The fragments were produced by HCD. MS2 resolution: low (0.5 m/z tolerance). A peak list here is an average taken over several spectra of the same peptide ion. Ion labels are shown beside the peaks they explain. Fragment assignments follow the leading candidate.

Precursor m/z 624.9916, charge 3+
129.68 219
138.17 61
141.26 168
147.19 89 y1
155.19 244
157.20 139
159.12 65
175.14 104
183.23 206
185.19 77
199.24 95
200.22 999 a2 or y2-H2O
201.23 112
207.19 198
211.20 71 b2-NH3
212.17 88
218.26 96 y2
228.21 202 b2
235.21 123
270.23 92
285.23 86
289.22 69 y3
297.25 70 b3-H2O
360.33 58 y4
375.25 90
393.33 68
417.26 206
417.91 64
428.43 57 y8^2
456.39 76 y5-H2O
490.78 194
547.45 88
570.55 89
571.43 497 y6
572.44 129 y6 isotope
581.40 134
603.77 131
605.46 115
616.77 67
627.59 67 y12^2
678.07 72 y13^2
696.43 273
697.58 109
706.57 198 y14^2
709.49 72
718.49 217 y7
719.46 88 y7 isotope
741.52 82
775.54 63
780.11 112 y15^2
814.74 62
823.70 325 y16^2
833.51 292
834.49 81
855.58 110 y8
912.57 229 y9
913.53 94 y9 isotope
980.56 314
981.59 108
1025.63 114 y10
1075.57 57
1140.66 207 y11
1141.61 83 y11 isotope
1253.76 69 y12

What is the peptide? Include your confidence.
NISFGTIDLGHFPNAAAK (99%)

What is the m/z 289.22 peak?
That's y3 at m/z 289.22, in other words the last 3 residues (AAK), charge 1+.